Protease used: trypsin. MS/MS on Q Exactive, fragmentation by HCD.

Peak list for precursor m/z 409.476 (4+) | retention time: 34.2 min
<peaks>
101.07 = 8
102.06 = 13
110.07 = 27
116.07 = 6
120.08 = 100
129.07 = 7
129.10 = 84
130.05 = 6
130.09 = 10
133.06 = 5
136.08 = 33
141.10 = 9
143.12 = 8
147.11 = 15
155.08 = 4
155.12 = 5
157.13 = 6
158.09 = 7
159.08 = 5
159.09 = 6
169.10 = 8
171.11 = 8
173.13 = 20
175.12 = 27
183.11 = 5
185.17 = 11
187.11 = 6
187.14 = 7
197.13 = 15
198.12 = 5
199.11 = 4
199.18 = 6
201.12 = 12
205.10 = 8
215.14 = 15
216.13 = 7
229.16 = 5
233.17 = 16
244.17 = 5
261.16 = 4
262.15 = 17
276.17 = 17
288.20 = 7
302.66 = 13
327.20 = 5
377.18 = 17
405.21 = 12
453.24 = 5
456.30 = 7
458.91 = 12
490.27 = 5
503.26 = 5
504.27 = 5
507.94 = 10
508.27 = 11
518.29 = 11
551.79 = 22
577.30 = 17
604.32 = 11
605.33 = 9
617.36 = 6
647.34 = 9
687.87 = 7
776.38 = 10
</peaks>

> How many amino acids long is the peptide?
14 residues in total.

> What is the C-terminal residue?
Arginine, R.

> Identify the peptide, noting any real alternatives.
LFGSKPTKEEIETR, secure

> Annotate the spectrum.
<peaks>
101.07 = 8 [?]
102.06 = 13 [imm. E]
110.07 = 27 [?]
116.07 = 6 [?]
120.08 = 100 [imm. F]
129.07 = 7 [?]
129.10 = 84 [?]
130.05 = 6 [?]
130.09 = 10 [?]
133.06 = 5 [?]
136.08 = 33 [?]
141.10 = 9 [?]
143.12 = 8 [?]
147.11 = 15 [?]
155.08 = 4 [?]
155.12 = 5 [?]
157.13 = 6 [?]
158.09 = 7 [y1-17]
159.08 = 5 [?]
159.09 = 6 [?]
169.10 = 8 [?]
171.11 = 8 [?]
173.13 = 20 [?]
175.12 = 27 [y1]
183.11 = 5 [?]
185.17 = 11 [?]
187.11 = 6 [?]
187.14 = 7 [?]
197.13 = 15 [?]
198.12 = 5 [?]
199.11 = 4 [?]
199.18 = 6 [?]
201.12 = 12 [?]
205.10 = 8 [?]
215.14 = 15 [?]
216.13 = 7 [?]
229.16 = 5 [?]
233.17 = 16 [a2]
244.17 = 5 [?]
261.16 = 4 [b2]
262.15 = 17 [?]
276.17 = 17 [y2]
288.20 = 7 [?]
302.66 = 13 [?]
327.20 = 5 [internal KPT]
377.18 = 17 [?]
405.21 = 12 [b4]
453.24 = 5 [?]
456.30 = 7 [?]
458.91 = 12 [y12(3+)]
490.27 = 5 [?]
503.26 = 5 [y8(2+)]
504.27 = 5 [?]
507.94 = 10 [y13(3+)]
508.27 = 11 [y13(3+)+i]
518.29 = 11 [y4]
551.79 = 22 [y9(2+)]
577.30 = 17 [?]
604.32 = 11 [?]
605.33 = 9 [?]
617.36 = 6 [?]
647.34 = 9 [y5]
687.87 = 7 [y12(2+)]
776.38 = 10 [y6]
</peaks>

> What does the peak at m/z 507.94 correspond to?
m/z 507.94 is assigned as y13(3+), that is, the last 13 residues (FGSKPTKEEIETR), charge 3+.

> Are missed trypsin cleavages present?
missed=1; after K8.

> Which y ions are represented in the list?
y1, y2, y4, y5, y6, y8, y9, y12 and y13.